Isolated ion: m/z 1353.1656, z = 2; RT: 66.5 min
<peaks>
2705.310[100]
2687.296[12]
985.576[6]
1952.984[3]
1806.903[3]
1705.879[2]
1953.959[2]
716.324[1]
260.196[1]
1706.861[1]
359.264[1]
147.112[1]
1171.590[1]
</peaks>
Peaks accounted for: 147.112 (y1), 260.196 (y2), 359.264 (y3), 985.576 (y8), 1171.590 (y20^2), 1806.903 (y15), 2705.310 (parent)
Potential peptides:
1. FSESTTVFTGQC[+57.0215]FIDRNGK[+42.0106]EVLK - long shot, 35%
Neutral mass: 2704.317 Da

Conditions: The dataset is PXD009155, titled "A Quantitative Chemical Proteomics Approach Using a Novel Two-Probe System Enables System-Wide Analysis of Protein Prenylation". Species in the dataset: Homo sapiens and Mus musculus. Digest: trypsin. Acquisition instrument: Q Exactive.